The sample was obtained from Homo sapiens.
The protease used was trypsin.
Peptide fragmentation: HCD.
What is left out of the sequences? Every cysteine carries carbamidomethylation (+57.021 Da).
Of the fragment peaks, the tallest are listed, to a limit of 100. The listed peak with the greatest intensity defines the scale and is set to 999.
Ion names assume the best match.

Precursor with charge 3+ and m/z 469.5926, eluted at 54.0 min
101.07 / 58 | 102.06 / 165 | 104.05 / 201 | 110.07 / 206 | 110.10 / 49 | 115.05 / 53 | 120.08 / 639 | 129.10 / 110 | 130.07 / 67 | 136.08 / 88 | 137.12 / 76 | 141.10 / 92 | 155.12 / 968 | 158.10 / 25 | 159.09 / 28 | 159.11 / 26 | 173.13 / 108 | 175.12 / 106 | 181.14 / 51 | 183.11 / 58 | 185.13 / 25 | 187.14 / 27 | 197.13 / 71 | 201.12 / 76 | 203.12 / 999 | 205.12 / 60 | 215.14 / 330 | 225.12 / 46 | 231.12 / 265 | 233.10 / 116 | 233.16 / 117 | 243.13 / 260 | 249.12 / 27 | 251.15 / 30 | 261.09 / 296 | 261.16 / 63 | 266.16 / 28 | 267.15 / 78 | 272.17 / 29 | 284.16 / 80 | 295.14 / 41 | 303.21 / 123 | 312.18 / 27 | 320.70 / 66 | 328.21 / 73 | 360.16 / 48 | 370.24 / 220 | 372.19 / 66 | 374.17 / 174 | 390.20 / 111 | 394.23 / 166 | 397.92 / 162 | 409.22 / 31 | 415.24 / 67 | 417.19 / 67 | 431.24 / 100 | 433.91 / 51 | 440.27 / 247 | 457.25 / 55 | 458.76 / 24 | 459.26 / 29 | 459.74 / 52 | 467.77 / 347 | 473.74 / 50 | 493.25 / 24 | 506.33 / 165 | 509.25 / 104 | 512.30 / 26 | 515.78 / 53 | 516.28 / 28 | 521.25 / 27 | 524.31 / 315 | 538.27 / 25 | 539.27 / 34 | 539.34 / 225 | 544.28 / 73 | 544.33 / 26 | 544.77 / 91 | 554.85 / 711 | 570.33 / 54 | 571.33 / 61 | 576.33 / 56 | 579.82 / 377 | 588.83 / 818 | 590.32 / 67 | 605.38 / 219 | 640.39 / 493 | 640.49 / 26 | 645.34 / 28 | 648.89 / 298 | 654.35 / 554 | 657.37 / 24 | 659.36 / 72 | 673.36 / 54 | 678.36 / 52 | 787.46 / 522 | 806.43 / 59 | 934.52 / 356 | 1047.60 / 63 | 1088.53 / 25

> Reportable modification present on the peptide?
No, none.

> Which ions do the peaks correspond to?
303.21 y2, 440.27 y3, 539.34 y4, 640.39 y5, 320.70 y5 2+, 787.46 y6, 394.23 y6 2+, 934.52 y7, 467.77 y7 2+, 1047.60 y8, 524.31 y8 2+, 588.83 y9 2+, 654.35 y10 2+, 231.12 b2, 360.16 b3, 129.10 y1-H2O, 458.76 y7-H2O 2+, 579.82 y9-H2O 2+, 645.34 y10-H2O 2+, 203.12 a2, 173.13 int(TV-CO), 183.11 int(TV-H2O), 201.12 int(TV), 215.14 int(EL-CO), 225.12 int(EL-H2O), 233.10 int(ME-CO), 233.16 int(LF-CO), 243.13 int(EL), 249.12 int(FT), 261.09 int(ME), 261.16 int(LF), 267.15 int(FF-CO), 295.14 int(FF), 372.19 int(ELF-H2O), 374.17 int(MEL), 390.20 int(ELF), 102.06 imm(E), 104.05 imm(M), 110.07 imm(H), 120.08 imm(F)

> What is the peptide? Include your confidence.
VMELFFTVHRK
Estimated probability: 0.99